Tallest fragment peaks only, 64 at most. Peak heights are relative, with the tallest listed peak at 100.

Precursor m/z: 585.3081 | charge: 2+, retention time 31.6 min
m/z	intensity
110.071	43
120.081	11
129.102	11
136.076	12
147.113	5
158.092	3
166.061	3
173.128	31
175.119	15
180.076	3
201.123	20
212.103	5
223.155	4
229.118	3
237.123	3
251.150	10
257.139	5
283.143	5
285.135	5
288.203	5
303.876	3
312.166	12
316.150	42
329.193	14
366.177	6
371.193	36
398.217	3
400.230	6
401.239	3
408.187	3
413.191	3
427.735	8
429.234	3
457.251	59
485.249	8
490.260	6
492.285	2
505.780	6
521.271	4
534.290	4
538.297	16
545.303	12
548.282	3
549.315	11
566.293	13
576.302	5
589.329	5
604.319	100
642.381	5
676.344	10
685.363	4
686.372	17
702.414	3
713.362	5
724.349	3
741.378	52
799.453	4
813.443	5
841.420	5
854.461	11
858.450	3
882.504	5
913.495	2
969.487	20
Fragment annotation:
  175.119 y1
  329.193 y3
  400.230 y4
  457.251 y5
  604.319 y6
  741.378 y7
  371.193 y7^2+
  854.461 y8
  427.735 y8^2+
  969.487 y9
  485.249 y9^2+
  201.123 b2
  316.150 b3
  429.234 b4
  566.293 b5
  713.362 b6
  841.420 b8
  158.092 y1-NH3
  312.166 y3-NH3
  724.349 y7-NH3
  548.282 b5-H2O
  173.128 a2
  401.239 a4
  538.297 a5
  685.363 a6
  576.302 precursor-H2O^2+
  223.155 LH-CO internal
  229.118 LD internal
  251.150 LH internal
  257.139 HF-CO internal
  285.135 HF internal
  366.177 DLH internal
  398.217 LHF internal
  413.191 HFGA internal
  110.071 H immonium
  120.081 F immonium
Call: SLDLHFGAPGR [confident]
Intensity explained: 79%
Bond coverage: 8 of 10
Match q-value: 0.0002
Protein: Obscurin-like protein 1 (OBSL1, O75147)
Location: 1088-1098
Protein's organism: Homo sapiens
Observed mass: 1168.602 Da
Probably co-isolated: TGPNLHGLFGR, charge 2, m/z 584.82; its peaks: y5 549.315, y6 686.372, y7 799.453, y8 913.495

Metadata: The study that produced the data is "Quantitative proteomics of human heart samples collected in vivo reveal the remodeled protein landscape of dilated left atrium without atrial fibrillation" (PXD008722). Sample: Homo sapiens. Experimental condition: material: right atrium biopsy; clinical group: mitral valve regurgitation; fraction: 7. The digest was prepared with trypsin. Instrument: Q Exactive, HCD.